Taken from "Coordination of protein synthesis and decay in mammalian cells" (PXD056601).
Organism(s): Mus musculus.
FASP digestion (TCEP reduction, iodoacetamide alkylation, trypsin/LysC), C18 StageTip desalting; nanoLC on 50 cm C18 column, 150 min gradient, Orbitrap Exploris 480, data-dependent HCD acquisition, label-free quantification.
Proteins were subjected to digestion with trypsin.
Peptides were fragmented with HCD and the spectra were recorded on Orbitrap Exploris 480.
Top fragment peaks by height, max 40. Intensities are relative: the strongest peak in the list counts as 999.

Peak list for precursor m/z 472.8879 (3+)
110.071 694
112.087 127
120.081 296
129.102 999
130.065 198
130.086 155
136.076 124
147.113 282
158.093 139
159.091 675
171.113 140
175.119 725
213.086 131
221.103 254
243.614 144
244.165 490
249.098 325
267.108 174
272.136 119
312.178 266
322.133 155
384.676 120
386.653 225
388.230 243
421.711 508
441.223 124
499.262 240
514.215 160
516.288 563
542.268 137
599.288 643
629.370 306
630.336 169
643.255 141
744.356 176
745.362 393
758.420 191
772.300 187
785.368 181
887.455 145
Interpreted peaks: 110.071 = imm. H, 112.087 = imm. R-NH3, 158.093 = y(1)-NH3, 159.091 = imm. W, 175.119 = y(1), 312.178 = y(2), 384.676 = y(6)-NH3(2+), 441.223 = y(3), 514.215 = b(5)-NH3, 542.268 = y(4), 599.288 = y(5), 785.368 = y(6)
Ranking: {"TKEDGTWGTEHR": "very strong, 98%"}
Formula: C59H89N19O22
Theoretical neutral mass: 1415.6430 Da
Explained intensity: 35%
Cleavages seen: 6 of 11
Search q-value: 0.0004
Protein's organism: Mus musculus
Observed mass: 1415.642 Da
Cleavage: one end was not made by the enzyme
Order not fixed by the main ion series: T1-T6